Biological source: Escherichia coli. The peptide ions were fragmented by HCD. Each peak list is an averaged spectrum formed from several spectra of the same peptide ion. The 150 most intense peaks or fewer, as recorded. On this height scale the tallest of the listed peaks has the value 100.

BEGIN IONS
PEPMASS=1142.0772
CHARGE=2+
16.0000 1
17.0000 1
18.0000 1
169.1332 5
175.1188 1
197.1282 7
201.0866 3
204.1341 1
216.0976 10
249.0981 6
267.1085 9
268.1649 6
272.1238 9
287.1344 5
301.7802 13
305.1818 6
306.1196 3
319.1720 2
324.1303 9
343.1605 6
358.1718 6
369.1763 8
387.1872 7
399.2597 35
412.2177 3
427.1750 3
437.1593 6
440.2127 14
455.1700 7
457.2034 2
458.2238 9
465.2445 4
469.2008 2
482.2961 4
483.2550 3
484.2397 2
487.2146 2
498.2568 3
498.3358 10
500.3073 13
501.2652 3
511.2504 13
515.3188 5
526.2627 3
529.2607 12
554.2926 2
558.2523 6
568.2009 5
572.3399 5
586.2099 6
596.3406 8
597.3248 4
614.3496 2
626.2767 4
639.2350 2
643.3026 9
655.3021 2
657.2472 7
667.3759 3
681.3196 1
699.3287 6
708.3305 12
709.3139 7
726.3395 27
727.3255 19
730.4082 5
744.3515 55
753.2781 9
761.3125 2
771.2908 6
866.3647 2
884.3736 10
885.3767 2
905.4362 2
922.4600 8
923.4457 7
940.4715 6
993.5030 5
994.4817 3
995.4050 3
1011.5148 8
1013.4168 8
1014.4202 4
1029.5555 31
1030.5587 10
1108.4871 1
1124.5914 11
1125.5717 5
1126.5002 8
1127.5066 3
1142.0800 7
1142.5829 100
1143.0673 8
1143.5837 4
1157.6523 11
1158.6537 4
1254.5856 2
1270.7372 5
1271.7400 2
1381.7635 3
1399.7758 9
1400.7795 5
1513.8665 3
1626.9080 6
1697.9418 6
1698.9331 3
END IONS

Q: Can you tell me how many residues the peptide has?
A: A total of 22 residues.

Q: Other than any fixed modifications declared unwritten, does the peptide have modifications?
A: No modifications to list.

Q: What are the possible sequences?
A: EHGMMANIEIKPTTGTGPLTGK, high

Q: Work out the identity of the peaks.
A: 204.1341 y2 +GK | 305.1818 y3 +T | 515.3188 y5 +PL | 572.3399 y6 +G | 730.4082 y8 +GT | 1029.5555 y11 +PTT | 1157.6523 y12 +K | 1270.7372 y13 +I | 1399.7758 y14 +E | 1626.9080 y16 +NI | 1697.9418 y17 +A | 267.1085 b2 +EH | 324.1303 b3 +G | 455.1700 b4 +M | 586.2099 b5 +M | 657.2472 b6 +A | 771.2908 b7 +N | 884.3736 b8 +I | 1013.4168 b9 +E | 1126.5002 b10 +I | 1254.5856 b11 +K | 1381.7635 y14-H2O | 249.0981 b2-H2O | 306.1196 b3-H2O | 437.1593 b4-H2O | 568.2009 b5-H2O | 639.2350 b6-H2O | 753.2781 b7-H2O | 866.3647 b8-H2O | 995.4050 b9-H2O | 1108.4871 b10-H2O | 427.1750 a4 | 1142.0800 prec(2+) | 216.0976 internal GTG | 268.1649 internal GPL | 458.2238 internal PTTGT | 885.3767 b8+i | 1014.4202 b9+i | 1030.5587 y11+i | 1127.5066 b10+i | 1158.6537 y12+i | 1271.7400 y13+i | 1400.7795 y14+i | 1698.9331 y17+i

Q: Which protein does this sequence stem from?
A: Glycerophosphodiester phosphodiesterase, cytoplasmic (ugpQ, P10908), residues 106 to 127.

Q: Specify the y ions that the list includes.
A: y2, y3, y5, y6, y8, y11, y12, y13, y14, y16 and y17.